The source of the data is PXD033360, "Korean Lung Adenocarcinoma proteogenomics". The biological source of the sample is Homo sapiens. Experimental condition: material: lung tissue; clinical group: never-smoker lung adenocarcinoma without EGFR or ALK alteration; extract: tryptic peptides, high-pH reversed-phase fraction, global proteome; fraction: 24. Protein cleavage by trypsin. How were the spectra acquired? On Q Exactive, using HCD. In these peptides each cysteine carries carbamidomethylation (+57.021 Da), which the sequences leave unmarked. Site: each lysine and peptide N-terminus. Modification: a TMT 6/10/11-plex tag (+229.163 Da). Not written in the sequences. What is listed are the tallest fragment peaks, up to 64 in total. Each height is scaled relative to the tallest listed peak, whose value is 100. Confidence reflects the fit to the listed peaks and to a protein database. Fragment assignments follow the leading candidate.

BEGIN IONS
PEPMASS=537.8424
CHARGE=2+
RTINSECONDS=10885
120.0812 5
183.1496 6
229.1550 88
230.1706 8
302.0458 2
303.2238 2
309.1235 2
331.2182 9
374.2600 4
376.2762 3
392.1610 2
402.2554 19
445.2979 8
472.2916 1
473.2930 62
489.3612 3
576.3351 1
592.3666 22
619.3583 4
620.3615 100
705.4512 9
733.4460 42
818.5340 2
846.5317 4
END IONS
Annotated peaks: 120.0812 = F immonium, 229.1550 = y2, 230.1706 = tag ion, 303.2238 = a1, 331.2182 = b1, 374.2600 = a2, 402.2554 = b2, 445.2979 = a3, 473.2930 = b3, 592.3666 = a4, 620.3615 = b4, 705.4512 = a5, 733.4460 = b5, 818.5340 = a6, 846.5317 = b6
Best match: TAAFLLPI
Chance of being right: 60%
Alternatives: TAAFLIPL 35%
The sequence fits with Ile and with Leu.
Neutral mass: 1073.670 Da